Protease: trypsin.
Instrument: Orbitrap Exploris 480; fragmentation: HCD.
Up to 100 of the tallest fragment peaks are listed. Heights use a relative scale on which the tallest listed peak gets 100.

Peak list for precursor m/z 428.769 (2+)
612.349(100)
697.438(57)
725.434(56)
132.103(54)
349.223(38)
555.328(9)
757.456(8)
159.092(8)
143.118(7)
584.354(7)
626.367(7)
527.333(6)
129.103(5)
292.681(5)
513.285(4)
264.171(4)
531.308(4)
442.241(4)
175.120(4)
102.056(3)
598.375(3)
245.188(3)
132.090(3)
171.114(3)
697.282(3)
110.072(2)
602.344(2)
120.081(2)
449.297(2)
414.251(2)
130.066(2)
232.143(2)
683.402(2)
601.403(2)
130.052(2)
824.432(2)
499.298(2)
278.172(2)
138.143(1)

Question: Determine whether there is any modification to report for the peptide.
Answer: None.

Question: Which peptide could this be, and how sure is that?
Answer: VGRELGIL [99%]

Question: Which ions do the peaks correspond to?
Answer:
612.35: b6
697.44: a7
725.43: b7
132.10: y1
555.33: b5
757.46: y7
143.12: int LG-CO
584.35: a6
527.33: a5
129.10: a2
442.24: b4
102.06: Imm-E
245.19: y2
171.11: int LG
414.25: a4

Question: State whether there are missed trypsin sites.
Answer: 1 missed, following R3.